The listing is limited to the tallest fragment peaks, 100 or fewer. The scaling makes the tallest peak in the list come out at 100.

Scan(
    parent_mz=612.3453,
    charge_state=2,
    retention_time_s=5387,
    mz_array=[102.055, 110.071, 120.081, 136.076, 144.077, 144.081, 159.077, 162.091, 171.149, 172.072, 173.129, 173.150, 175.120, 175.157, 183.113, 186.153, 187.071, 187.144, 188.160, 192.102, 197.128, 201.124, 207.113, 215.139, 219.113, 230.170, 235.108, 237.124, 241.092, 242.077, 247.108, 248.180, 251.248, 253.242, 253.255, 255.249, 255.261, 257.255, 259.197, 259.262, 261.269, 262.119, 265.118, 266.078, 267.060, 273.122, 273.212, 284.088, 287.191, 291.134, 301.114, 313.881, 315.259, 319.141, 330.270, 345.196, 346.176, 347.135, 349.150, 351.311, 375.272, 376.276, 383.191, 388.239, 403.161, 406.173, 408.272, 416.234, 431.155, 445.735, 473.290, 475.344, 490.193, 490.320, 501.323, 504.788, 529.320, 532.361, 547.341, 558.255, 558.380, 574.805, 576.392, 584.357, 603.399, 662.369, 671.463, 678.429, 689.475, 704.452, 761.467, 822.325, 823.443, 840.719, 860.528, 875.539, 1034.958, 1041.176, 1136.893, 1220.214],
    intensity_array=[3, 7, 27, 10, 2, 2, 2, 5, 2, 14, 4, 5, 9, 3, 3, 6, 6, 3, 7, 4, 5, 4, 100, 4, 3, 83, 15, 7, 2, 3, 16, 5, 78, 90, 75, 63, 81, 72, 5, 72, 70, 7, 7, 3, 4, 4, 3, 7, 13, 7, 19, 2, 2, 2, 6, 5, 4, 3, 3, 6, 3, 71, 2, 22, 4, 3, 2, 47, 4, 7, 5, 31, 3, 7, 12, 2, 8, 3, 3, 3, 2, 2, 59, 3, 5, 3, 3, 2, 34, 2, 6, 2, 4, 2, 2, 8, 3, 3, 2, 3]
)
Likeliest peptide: SFNGELTVK[+229.1629] [99%]
Modifications: a TMT 6/10/11-plex tag on K9
Formula: C52[13C]4H91N12[15N]O17
Mass error: +0.0 ppm
Observed mass: 1222.676 Da
Order not shown by the fragments: S1-F2
Assigned peaks:
y1	376.28
y2	475.34
y3	576.39
y4	689.48
y6	875.54
b2	235.11
b3	349.15
b4	406.17
y3-H2O	558.38
y4-H2O	671.46
a2	207.11
int(NGE)	301.11
int(FNG)	319.14
immonium E	102.06
immonium F	120.08
cleaved tag	230.17

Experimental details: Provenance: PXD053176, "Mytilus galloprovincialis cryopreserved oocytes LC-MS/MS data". Species sampled: Mytilus galloprovincialis. Recorded for this sample: material: oocytes; multiplexed conditions: seawater control, DMSO 1.5 M, ethylene glycol 1.5 M, each cryoprotectant with flash freezing or monitored slow freezing; fraction: 4. The enzyme used for digestion was trypsin. Which instrument? LTQ Orbitrap Elite.